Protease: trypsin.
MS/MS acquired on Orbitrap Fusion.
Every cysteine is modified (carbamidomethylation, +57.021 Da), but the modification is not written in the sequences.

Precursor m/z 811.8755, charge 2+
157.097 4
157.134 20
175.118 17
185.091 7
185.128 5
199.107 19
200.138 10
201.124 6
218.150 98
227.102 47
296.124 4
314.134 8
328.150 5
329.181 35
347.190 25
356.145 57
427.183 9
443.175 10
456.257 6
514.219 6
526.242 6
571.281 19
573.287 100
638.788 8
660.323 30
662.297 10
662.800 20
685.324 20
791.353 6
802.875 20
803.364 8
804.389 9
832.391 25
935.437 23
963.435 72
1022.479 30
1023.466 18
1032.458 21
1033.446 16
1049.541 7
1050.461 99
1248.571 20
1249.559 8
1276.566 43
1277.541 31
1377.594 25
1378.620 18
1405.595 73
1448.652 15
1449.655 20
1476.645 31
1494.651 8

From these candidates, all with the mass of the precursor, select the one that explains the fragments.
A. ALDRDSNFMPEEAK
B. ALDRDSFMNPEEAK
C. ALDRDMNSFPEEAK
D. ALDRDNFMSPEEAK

ALDRDNFMSPEEAK, labeled D. How many b and y ions match? 12 for A, 12 for B, 12 for C and 17 for D.

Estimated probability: 99%
Fragment ions:
218.150  y2
347.190  y3
573.287  y5
660.323  y6
791.353  y7
662.297  y11 2+
185.128  b2
456.257  b4
571.281  b5
685.324  b6
832.391  b7
963.435  b8
1050.461  b9
1276.566  b11
638.788  b11 2+
1405.595  b12
1476.645  b13
200.138  y2-H2O
201.124  y2-NH3
329.181  y3-H2O
1032.458  b9-H2O
1033.446  b9-NH3
157.134  a2
935.437  a8
1248.571  a11
1448.652  a13
802.875  precursor-H2O 2+
803.364  precursor-NH3 2+
157.097  internal-SP-CO
185.091  internal-SP
199.107  internal-PE-CO
227.102  internal-PE
296.124  internal-SPE-H2O
314.134  internal-SPE
356.145  internal-PEE
427.183  internal-PEEA
443.175  internal-SPEE
1449.655  a13 iso1